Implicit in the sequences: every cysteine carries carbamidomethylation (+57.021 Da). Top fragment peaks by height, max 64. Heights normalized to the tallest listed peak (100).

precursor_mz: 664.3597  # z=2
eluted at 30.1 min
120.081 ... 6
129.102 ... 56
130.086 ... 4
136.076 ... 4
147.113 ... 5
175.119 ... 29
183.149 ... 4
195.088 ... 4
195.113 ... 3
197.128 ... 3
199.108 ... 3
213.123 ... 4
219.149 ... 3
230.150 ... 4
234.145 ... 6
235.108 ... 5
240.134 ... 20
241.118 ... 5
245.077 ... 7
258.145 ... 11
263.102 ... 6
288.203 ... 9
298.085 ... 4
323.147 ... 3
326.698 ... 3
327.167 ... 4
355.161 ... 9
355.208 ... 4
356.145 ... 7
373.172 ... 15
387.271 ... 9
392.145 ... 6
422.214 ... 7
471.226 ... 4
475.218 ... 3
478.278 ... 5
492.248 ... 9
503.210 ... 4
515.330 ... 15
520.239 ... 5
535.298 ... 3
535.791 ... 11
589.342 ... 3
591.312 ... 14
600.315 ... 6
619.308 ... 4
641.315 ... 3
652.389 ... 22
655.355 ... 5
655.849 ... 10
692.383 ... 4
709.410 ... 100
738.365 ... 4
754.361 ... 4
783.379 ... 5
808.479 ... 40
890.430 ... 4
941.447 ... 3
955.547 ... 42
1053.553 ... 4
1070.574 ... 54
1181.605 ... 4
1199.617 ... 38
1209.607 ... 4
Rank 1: KEDFVGHQVLR (confident)
Modifications: none | Formula: C59H94N18O17 | Calculated monoisotopic mass: 1326.7044 Da | Error: +0.3 ppm | Intensity explained: 81% | Backbone bonds with an ion: 10 of 10
Peak identities: 120.081 = imm(F), 175.119 = y1+, 195.088 = internal-GH, 230.150 = a2+, 235.108 = internal-DF-CO, 240.134 = b2-H2O+, 241.118 = b2-NH3+, 245.077 = internal-ED, 258.145 = b2+, 263.102 = internal-DF, 288.203 = y2+, 323.147 = internal-GHQ, 326.698 = y5++, 355.161 = b3-H2O+, 355.208 = y6++, 356.145 = b3-NH3+, 373.172 = b3+, 387.271 = y3+, 392.145 = internal-EDF, 422.214 = internal-VGHQ, 471.226 = b8++, 478.278 = y8++, 492.248 = a4+, 503.210 = b4-NH3+, 515.330 = y4+, 520.239 = b4+, 535.791 = y9++, 591.312 = y10-H2O++, 600.315 = y10++, 619.308 = b5+, 652.389 = y5+, 655.355 = parent-H2O++, 655.849 = parent-NH3++, 692.383 = y6-NH3+, 709.410 = y6+, 808.479 = y7+, 941.447 = b8+, 955.547 = y8+, 1053.553 = y9-NH3+, 1070.574 = y9+, 1181.605 = y10-H2O+, 1199.617 = y10+

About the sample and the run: Taxonomy: Homo sapiens. Conditions of this sample: clinical group: histologically normal; time: fetal; material: gut; extract: basic reversed-phase peptide fractionation; method: basic reversed-phase fractionation, LTQ Orbitrap Elite; fraction: 02. The peptide ions were fragmented by HCD.